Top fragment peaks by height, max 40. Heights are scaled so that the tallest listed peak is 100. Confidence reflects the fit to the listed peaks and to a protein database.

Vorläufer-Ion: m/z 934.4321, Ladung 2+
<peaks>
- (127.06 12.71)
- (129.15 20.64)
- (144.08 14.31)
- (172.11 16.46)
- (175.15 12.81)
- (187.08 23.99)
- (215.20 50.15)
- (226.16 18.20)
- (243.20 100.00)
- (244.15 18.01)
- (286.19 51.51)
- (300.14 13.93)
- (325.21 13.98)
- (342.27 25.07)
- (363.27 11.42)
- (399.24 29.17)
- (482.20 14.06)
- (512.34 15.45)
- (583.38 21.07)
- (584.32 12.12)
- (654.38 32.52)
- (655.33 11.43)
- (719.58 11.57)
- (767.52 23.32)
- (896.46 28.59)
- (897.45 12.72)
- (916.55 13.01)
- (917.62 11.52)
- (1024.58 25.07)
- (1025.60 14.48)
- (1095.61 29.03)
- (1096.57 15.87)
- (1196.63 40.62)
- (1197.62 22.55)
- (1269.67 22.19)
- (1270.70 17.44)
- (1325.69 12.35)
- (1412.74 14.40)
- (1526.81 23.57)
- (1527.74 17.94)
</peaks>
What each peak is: 175.15 is y1+ +R, 482.20 is y3+ +C(+57.02)F, 583.38 is y4+ +T, 654.38 is y5+ +A, 767.52 is y6+ +L, 896.46 is y7+ +E, 1024.58 is y8+ +Q, 1095.61 is y9+ +A, 1196.63 is y10+ +T, 1325.69 is y11+ +E, 1412.74 is y12+ +S, 1526.81 is y13+ +N, 172.11 is b1+ +(+57.02)-N, 243.20 is b2+ +A, 342.27 is b3+ +V, 226.16 is b2-NH3+, 325.21 is b3-NH3+, 144.08 is a1+, 215.20 is a2+, 897.45 is y7+ 13C, 1025.60 is y8+ 13C, 1096.57 is y9+ 13C, 1527.74 is y13+ 13C
Putative peptide: (+57.02)-NAVNSETAQELATC(+57.02)FR
Est. probability: 0.75
Measured neutral mass: 1866.850 Da

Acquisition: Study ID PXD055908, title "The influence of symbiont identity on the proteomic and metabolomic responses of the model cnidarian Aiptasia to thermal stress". Material from Exaiptasia diaphana was analysed. The study asks how the identity of the dinoflagellate symbiont (native Breviolum minutum versus non-native Symbiodinium microadriaticum or Durusdinium trenchii) shapes the host proteome and metabolome response of the anemone Aiptasia to heat stress. Inoculated anemones were kept at control temperature or ramped to 32 °C, with 5 replicate jars per symbiont and temperature, and the host fraction was analysed. Protease used: trypsin. Instrument: Orbitrap Fusion Lumos; fragmentation: HCD. The fragment scans are low resolution (about ±0.5 m/z).